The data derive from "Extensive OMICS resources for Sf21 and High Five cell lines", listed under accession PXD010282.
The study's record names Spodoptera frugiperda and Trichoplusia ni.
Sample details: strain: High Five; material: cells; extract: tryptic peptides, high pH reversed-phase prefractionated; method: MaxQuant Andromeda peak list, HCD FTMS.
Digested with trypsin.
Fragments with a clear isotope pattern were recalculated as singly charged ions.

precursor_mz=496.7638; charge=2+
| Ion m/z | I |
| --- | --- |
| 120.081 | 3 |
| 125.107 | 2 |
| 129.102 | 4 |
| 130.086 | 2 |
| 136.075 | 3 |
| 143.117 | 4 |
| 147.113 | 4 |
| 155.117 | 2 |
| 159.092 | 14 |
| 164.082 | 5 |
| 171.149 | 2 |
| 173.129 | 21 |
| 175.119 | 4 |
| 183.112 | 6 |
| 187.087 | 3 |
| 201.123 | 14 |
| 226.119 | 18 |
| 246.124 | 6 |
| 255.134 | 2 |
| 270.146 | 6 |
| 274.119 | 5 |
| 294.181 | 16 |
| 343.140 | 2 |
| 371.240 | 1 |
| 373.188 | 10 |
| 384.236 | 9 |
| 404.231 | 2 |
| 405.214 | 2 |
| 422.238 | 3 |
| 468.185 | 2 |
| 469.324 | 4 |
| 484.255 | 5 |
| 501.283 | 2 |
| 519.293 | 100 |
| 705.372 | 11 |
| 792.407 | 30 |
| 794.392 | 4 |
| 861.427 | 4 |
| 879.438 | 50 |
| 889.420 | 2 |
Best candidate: LSSWPQFK, probability 0.99
Molecular formula: C48H69N11O12
Calculated mass: 991.5127 Da
Precursor error: +0.3 ppm
Protein's organism: Trichoplusia ni
Fragment matches:
mz,ion
519.293,y4
879.438,y7
792.407,y6
173.129,a2
226.119,int(PQ)
294.181,y2
159.092,Imm-W
201.123,b2
705.372,y5
373.188,int(PQF)
270.146,b3-H2O
246.124,int(SW-CO)
183.112,b2-H2O
274.119,int(SW)
129.102,y1-H2O
861.427,y7-H2O
147.113,y1
422.238,y3
120.081,Imm-F
405.214,y3-NH3
501.283,y4-H2O
404.231,y3-H2O
130.086,y1-NH3